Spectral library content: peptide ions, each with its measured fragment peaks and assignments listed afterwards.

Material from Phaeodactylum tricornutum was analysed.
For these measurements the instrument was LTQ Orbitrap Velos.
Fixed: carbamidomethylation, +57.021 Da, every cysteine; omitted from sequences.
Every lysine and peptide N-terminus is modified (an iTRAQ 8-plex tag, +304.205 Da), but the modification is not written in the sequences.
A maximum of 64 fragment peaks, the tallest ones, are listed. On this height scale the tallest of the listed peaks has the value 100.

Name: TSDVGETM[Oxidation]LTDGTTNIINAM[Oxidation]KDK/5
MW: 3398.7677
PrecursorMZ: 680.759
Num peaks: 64
167.080 5
187.071 7 int(GE)
201.183 14
205.190 8
216.098 14 int(TN)
219.194 34
221.194 10
233.131 7
249.091 8 int(TM[Oxidation])
270.109 8
274.104 5 int(TDG)
305.215 6 whole tag
357.141 5
382.708 6
406.260 10 b1
451.314 17 y1
488.747 17
497.750 9
499.823 13 y3 2+
562.264 21
566.342 12 y2
571.271 8
573.342 20 y4 2+
576.862 8 y5-CH4SO 2+
608.318 61 b3
608.860 29 y5 2+
633.884 37 y6-CH4SO 2+
665.380 11
665.882 100 y6 2+
671.364 8
678.334 12
690.424 16 y7-CH4SO 2+
707.385 34 b4
721.924 10
722.424 78 y7 2+
724.378 6
724.876 7
727.913 9
755.355 9
764.409 20 b5
778.964 11 y8 2+
787.734 6
796.880 7
814.872 6
830.458 6
830.772 6
835.984 12 y9 2+
836.496 7 y9 2+ isotope
847.908 11
856.403 11
865.462 6 a6
887.001 10
893.451 45 b6
913.431 9
966.054 8
976.486 16 b7-H2O
978.972 7
994.498 18 b7
1023.563 7
1026.560 13
1141.532 21 b8
1254.623 8 b9
1817.668 14
1859.956 7
Match confidence: almost certain